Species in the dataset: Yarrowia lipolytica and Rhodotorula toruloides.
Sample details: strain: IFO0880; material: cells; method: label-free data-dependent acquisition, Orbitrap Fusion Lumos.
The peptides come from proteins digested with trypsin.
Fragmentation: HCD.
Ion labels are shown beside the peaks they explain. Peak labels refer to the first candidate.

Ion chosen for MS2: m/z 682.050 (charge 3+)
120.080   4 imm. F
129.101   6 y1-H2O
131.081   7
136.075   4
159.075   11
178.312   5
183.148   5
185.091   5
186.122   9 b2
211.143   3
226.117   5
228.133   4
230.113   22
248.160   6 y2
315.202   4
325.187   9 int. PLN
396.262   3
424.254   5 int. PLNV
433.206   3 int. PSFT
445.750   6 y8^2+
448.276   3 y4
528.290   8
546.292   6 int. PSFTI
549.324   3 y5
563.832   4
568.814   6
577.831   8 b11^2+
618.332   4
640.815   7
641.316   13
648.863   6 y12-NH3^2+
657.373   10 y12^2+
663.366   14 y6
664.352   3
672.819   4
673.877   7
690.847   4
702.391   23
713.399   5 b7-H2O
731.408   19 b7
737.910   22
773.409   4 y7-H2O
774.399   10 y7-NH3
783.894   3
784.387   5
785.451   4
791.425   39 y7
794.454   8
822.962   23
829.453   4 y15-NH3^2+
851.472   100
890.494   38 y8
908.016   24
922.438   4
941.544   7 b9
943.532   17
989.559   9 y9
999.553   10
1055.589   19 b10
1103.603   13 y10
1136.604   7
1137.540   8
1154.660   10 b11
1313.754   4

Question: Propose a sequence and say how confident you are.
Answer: GKPSFTIPLNVVQNTSITK [high]

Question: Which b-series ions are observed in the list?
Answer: b2, b7, b9, b10 and b11.

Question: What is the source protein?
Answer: FACT complex subunit POB3 (RHTO0S_12e03730g, A0A061BEP3, Rhodotorula toruloides), residues 123 to 141 (not unique: other genes encoding it, 2).